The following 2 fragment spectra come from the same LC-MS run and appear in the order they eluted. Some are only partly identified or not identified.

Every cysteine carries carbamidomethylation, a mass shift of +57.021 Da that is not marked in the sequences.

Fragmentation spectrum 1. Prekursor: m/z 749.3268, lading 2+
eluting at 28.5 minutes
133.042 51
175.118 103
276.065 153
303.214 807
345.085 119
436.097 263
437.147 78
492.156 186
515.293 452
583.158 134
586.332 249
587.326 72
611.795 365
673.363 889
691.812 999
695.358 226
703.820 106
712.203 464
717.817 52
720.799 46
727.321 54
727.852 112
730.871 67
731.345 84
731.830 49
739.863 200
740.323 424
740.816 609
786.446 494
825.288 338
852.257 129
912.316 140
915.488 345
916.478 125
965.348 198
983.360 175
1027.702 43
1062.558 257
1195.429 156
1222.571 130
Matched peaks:
  175.118 y1
  303.214 y2
  515.293 y4
  586.332 y5
  673.363 y6
  786.446 y7
  915.488 y8
  1062.558 y9
  1222.571 y10
  611.795 y10 2+
  691.812 y11 2+
  276.065 b2
  436.097 b3
  583.158 b4
  712.203 b5
  825.288 b6
  912.316 b7
  983.360 b8
  1195.429 b10
  965.348 b8-H2O
  740.323 precursor-H2O 2+
  740.816 precursor-NH3 2+
  437.147 int(CFE)
  133.042 imm(C(cam))
Peptide candidates: {"DCCFEISAPDKR": 0.99}
Mods: only the fixed ones; Precursor neutral mass: 1496.639 Da

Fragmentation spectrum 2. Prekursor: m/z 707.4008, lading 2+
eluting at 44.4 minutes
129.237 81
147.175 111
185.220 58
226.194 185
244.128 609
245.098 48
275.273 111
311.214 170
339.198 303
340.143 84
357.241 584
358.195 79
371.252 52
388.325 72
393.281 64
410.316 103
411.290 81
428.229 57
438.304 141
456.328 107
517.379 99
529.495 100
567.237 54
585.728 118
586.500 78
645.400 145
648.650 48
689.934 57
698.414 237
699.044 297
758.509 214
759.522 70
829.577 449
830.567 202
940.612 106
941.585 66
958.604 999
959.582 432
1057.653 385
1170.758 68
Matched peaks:
  645.400 y5
Peptide candidates: {"ENLVEALQELKK": 0.60, "anything else": 0.40}
Precursor neutral mass: 1412.787 Da

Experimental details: Sample details: run type: standard. Fragmentation: HCD. Source: synthetic peptides.